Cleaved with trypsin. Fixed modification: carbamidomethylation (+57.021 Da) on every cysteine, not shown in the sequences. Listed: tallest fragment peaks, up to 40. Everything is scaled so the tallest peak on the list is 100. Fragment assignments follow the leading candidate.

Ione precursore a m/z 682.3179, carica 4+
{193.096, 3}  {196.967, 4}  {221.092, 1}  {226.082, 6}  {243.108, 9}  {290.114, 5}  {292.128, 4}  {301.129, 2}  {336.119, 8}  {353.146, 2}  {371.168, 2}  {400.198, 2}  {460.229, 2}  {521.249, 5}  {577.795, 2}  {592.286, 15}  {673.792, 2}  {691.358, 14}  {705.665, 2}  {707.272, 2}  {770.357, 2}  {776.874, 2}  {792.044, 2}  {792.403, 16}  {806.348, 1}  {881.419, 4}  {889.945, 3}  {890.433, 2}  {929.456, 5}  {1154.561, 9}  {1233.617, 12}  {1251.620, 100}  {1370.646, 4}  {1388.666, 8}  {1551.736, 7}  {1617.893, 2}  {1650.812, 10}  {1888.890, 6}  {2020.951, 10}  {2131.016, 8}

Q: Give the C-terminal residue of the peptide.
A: R (arginine).

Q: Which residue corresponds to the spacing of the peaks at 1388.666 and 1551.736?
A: It works out to 163.070, which fits tyrosine (Y) (residue mass 163.063).

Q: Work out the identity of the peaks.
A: 521.25 y4; 592.29 y5; 691.36 y6; 792.40 y7; 929.46 y8; 1154.56 y10; 577.80 y10 2+; 1251.62 y11; 1388.67 y12; 1551.74 y13; 1650.81 y14; 889.95 y15 2+; 2020.95 y17; 336.12 b3; 1233.62 y11-H2O; 881.42 y15-NH3 2+; 1888.89 y16-H2O; 2131.02 y18-H2O; 193.10 internal GY-CO; 221.09 internal GY; 243.11 internal QN; 290.11 internal ASM; 292.13 internal YQ; 301.13 internal YH; 371.17 internal QNQ; 400.20 internal VYH; 460.23 internal HPPQ

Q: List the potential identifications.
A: DGYQNQNQQVYHPPQHTVASMQR
Posterior probability: 99%
Other possibilities: none

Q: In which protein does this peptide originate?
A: Rab-GAP TBC domain-containing protein (SMACR_00074, A0A8S8ZDZ9), residues 485 to 507.